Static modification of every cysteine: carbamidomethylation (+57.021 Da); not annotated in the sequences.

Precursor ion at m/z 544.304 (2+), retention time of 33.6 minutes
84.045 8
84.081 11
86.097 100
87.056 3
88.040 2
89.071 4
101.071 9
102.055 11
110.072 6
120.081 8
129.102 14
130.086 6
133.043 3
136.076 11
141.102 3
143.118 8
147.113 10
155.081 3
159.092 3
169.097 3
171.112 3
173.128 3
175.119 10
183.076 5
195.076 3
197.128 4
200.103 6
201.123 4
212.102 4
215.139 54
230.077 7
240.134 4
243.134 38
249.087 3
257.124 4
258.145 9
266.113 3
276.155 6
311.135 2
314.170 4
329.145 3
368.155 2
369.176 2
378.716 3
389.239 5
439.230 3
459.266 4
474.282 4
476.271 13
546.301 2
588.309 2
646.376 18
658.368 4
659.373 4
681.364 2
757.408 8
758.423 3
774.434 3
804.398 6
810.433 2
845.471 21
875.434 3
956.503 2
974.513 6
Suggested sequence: LEAQGLSLEK
Est. probability: 0.99
Modified residues: none
Theoretical neutral mass: 1086.5921 Da
Intensity explained: 74%
Cleavages seen: 8 of 9
Protein match: Uncharacterized protein (PTTT1_LOCUS25444, A0A8J9X4F5)
Protein positions: 25-34
Species: Phaeodactylum tricornutum
Observed mass: 1086.593 Da
Residues whose order the peaks leave open: G5-L6
Assignments:
84.045 Imm-E-H2O
84.081 Imm-K-NH3
86.097 Imm-L/I
101.071 Imm-Q
102.055 Imm-E
129.102 y1-H2O
130.086 y1-NH3
143.118 GL-CO internal
147.113 y1
171.112 GL internal
173.128 LS-CO internal
200.103 AQ internal
201.123 LS internal
215.139 a2
243.134 b2
257.124 AQG internal
258.145 y2-H2O
276.155 y2
311.135 EAQ-H2O internal
314.170 b3
329.145 EAQ internal
378.716 y7-H2O^2
389.239 y3
476.271 y4
646.376 y6
757.408 y7-NH3
774.434 y7
845.471 y8
956.503 y9-H2O
974.513 y9

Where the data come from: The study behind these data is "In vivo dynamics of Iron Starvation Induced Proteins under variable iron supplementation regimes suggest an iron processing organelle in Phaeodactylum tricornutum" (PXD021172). organism=Phaeodactylum tricornutum. The study follows the in vivo localisation of fluorescently tagged iron starvation induced proteins in the diatom Phaeodactylum tricornutum under different iron sources and iron status. A global proteomic analysis compared iron-deficient cells with iron-deficient cells exposed to the siderophore-analogue gallium-desferrichrome (Ga(III)-DFCH) to identify cellular responses to siderophores. Experimental condition: material: cells. Cleavage enzyme: trypsin. MS instrument: Q Exactive Plus.